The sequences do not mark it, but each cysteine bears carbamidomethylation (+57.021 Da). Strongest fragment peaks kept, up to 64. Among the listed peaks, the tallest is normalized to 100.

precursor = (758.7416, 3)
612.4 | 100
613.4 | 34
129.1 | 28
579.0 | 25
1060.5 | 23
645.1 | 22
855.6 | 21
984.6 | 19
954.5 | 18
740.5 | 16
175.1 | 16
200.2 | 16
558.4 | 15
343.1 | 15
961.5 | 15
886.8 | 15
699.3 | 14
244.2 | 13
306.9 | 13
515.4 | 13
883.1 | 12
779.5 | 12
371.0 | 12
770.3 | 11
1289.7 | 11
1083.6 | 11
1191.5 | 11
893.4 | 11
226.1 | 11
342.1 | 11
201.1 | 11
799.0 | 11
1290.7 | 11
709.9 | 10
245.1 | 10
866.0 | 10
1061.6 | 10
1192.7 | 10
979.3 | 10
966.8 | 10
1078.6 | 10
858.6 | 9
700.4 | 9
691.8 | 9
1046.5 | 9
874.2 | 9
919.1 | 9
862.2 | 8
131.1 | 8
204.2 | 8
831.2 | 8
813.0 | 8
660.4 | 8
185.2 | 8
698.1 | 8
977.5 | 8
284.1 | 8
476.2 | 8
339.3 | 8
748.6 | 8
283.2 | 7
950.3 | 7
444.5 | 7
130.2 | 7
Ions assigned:
y1 +R: 175.1
y13 2+: 691.8
y14 2+ +L: 748.6
y15 2+ +E: 813.0
b2 +RS: 244.2
b7: 779.5
b17 2+: 866.0
y2-H2O: 343.1
b2-H2O: 226.1
a1: 129.1
Best candidate: RSAHVVELTAVTADAHAALWR
Posterior probability: 0.90
Close rivals: none close
Chemical formula: C100H160N32O29
Intensity explained: 15%
Backbone bonds with an ion: 6 of 20
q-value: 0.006
Source protein: Enhanced intracellular survival protein (MSMEG_3513, A0QY29)

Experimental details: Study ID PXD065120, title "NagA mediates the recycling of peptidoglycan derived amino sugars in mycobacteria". Source organism: Mycolicibacterium smegmatis. Recorded for this sample: material: whole cells; medium: Middlebrook 7H9; time: mid-exponential phase (OD600 0.8); genotype: wild type. The enzyme used for digestion was trypsin. Instrument for these spectra: Orbitrap Fusion. Fragment tolerance: 0.5 m/z.